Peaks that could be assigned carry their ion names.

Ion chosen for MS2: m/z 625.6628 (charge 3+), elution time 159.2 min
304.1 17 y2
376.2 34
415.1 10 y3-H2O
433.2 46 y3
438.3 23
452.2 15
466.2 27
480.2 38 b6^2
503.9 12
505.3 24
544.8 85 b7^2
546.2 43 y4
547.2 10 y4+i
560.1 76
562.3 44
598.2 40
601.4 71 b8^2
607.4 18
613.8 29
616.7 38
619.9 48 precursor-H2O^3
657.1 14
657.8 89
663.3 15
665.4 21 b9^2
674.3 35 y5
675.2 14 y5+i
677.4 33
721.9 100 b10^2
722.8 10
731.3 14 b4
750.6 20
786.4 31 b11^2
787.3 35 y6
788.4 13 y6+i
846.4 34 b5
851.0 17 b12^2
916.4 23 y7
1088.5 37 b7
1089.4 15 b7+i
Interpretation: (tmt)-MELQDLELQLEER
Match probability: 0.99
Elemental formula: C77[13C]4H136N19[15N]O28S
Theoretical neutral mass: 1873.9658 Da
Mass error: +0.4 ppm
Backbone bonds with an ion: 9 of 12
Protein: Protein ITPRID2 (ITPRID2, P28290)
Protein positions: 1013-1025
Taxon: Homo sapiens
Precursor neutral mass: 1873.967 Da
Stretches of unproven order: M1-Q4

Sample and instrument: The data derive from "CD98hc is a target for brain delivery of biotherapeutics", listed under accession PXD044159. Material from Homo sapiens was analysed. Brain capillaries lysed in DDM buffer, sonicated, reduced/alkylated, TCA-precipitated, LysC/trypsin digested, TMT 10-plex labelled, pooled, high-pH reversed-phase fractionated into 8 fractions; LC-MS2/MS3 on Orbitrap Fusion. The peptides come from proteins digested with trypsin. Spectra were recorded on Orbitrap Fusion using CID fragmentation. Fragment masses are of low resolution, good to about 0.5 m/z.